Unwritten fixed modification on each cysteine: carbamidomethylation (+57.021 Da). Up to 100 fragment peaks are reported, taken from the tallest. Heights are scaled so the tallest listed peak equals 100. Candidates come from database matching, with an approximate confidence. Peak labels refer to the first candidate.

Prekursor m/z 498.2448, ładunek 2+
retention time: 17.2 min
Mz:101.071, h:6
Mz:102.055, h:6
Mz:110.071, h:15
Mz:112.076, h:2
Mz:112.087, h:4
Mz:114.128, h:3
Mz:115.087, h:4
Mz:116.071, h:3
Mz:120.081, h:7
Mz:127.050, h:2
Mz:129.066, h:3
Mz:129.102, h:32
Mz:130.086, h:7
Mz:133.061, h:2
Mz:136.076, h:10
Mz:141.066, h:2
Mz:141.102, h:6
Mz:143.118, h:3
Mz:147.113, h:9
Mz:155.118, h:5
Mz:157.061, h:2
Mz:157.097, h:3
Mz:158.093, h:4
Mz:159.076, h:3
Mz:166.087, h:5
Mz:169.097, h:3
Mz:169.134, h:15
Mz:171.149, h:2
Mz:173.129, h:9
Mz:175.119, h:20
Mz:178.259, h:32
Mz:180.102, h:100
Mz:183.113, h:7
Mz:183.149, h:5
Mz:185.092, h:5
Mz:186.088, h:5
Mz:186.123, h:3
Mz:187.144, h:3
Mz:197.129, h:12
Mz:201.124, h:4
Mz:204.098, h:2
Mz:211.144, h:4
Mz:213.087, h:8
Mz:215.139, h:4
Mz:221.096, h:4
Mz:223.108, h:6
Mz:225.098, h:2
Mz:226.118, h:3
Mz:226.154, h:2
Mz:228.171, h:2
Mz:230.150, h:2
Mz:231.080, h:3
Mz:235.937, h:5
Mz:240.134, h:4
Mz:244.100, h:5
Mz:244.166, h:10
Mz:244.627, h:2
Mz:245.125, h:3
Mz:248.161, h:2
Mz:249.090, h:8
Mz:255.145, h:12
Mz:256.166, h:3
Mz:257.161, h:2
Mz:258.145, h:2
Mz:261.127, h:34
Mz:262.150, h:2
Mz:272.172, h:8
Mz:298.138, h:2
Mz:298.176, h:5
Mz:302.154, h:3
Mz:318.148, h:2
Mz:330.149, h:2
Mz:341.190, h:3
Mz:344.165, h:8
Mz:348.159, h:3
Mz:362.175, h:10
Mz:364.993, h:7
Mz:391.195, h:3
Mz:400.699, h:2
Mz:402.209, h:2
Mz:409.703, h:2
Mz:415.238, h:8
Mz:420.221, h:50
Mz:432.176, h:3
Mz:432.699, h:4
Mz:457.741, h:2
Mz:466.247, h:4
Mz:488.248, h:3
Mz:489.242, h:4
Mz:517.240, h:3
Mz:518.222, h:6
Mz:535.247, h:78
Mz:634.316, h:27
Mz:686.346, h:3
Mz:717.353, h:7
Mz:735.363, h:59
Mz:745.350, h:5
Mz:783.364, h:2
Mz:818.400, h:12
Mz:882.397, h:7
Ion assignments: 535.247: y5, 735.363: y7, 420.221: y4, 261.127: b2, 634.316: y6, 175.119: y1, 197.129: b2-CH4SO, 818.400: y8-CH4SO, 362.175: b3, 344.165: b3-H2O, 717.353: y7-H2O, 882.397: y8, 518.222: y5-NH3, 298.176: b3-CH4SO, 432.699: y8-H2O(2+), 489.242: p-H2O(2+), 158.093: y1-NH3, 466.247: p-CH4SO(2+), 112.087: imm R-NH3, 517.240: y5-H2O, 348.159: internal M(ox)TV, 245.125: y2-NH3, 262.150: y2, 402.209: y4-H2O, 330.149: internal M(ox)TV-H2O
Assignment: IM(ox)TVN(deam)GTSR
ID confidence: near certain, 99%
Monoisotopic mass: 994.4753 Da | Mass error: -0.3 ppm | Share of listed intensity explained: 43% | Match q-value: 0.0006 | Order taken from the database: G6-T7

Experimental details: Protease used: trypsin. Instrument and fragmentation method: Orbitrap Fusion Lumos, HCD.